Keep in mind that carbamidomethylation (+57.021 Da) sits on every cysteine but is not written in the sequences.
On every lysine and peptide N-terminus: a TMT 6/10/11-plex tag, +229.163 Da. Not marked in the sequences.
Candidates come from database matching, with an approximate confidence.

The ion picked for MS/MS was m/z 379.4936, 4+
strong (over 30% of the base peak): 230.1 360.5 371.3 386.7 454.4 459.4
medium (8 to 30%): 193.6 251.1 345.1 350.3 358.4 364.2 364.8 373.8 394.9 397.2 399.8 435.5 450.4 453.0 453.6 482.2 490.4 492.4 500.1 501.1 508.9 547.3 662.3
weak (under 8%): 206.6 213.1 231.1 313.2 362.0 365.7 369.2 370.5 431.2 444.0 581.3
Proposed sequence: RIVEAANRK - high
Molecular formula: C60[13C]8H121N19[15N]2O17; Precursor mass error: -0.4 ppm; Backbone bonds with an ion: 7 of 8; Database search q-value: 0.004; Species: Mus musculus; Neutral mass: 1513.945 Da
Marked peaks: 459.4 is y6++, 394.9 is y5++, 435.5 is b6++, 492.4 is b7++, 364.2 is b4++, 399.8 is b5++, 508.9 is y7++, 193.6 is b1++, 581.3 is b3-NH3+

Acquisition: The sample was sourced from Mus musculus. Cleaved with trypsin. MS instrument: Orbitrap Fusion Lumos | fragmentation: CID. Expect fragment mass errors of up to 0.5 m/z.